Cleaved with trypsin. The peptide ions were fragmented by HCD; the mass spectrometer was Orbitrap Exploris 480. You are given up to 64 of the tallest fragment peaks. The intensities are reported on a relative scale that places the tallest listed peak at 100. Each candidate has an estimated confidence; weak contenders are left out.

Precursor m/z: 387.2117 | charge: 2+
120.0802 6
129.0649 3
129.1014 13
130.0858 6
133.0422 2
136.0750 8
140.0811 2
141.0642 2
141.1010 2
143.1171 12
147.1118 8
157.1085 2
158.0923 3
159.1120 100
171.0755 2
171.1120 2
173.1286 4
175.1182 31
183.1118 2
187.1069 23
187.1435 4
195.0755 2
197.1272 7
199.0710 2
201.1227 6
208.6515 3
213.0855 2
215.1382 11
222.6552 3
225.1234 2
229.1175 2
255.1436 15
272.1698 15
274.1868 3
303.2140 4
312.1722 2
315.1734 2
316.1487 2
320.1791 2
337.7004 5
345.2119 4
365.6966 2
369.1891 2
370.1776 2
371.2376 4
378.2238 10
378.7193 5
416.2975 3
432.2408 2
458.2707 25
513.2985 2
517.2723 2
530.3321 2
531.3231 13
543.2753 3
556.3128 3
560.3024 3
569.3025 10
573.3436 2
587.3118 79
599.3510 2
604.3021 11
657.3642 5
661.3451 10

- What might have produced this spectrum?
  SVESVPR, probability 0.98

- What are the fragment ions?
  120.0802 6 ?
129.0649 3 ?
129.1014 13 ?
130.0858 6 ?
133.0422 2 ?
136.0750 8 ?
140.0811 2 ?
141.0642 2 ?
141.1010 2 ?
143.1171 12 ?
147.1118 8 ?
157.1085 2 y1-H2O
158.0923 3 y1-NH3
159.1120 100 a2
171.0755 2 ?
171.1120 2 ?
173.1286 4 ?
175.1182 31 y1
183.1118 2 ?
187.1069 23 b2
187.1435 4 ?
195.0755 2 ?
197.1272 7 int VP
199.0710 2 ?
201.1227 6 int VE-CO
208.6515 3 ?
213.0855 2 ?
215.1382 11 ?
222.6552 3 ?
225.1234 2 ?
229.1175 2 int VE
255.1436 15 y2-NH3
272.1698 15 y2
274.1868 3 ?
303.2140 4 ?
312.1722 2 ?
315.1734 2 ?
316.1487 2 b3
320.1791 2 ?
337.7004 5 ?
345.2119 4 ?
365.6966 2 ?
369.1891 2 ?
370.1776 2 ?
371.2376 4 y3
378.2238 10 ?
378.7193 5 ?
416.2975 3 ?
432.2408 2 ?
458.2707 25 y4
513.2985 2 ?
517.2723 2 ?
530.3321 2 ?
531.3231 13 ?
543.2753 3 ?
556.3128 3 ?
560.3024 3 ?
569.3025 10 y5-H2O
573.3436 2 ?
587.3118 79 y5
599.3510 2 ?
604.3021 11 ?
657.3642 5 ?
661.3451 10 ?

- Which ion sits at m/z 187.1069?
  For m/z 187.1069, the assignment is b2: the first 2 residues (SV), charge 1+.